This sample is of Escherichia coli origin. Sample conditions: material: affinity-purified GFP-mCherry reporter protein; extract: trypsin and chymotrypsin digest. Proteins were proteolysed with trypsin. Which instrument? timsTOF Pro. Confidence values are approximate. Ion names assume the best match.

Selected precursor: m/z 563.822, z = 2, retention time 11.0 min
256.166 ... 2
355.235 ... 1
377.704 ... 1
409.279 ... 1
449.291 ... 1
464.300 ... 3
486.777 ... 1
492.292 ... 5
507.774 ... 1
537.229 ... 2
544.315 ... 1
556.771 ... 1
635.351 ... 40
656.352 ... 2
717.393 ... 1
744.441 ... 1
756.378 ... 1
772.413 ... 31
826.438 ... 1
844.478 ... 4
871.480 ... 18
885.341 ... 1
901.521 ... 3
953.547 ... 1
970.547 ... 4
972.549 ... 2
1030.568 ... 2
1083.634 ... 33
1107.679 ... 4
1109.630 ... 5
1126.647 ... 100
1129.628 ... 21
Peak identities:
m/z 635.35: y_5
m/z 772.41: y_6 +H
m/z 871.48: y_7 +V
m/z 970.55: y_8 +V
m/z 256.17: b_2 +[Carbamyl]-LV
m/z 355.24: b_3 +V
m/z 492.29: b_4 +H
m/z 377.70: y_6-18^2+
m/z 464.30: a_4
Best candidate: [Carbamyl]-LVVHPYTVR
Est. probability: 80%
Other contenders: none found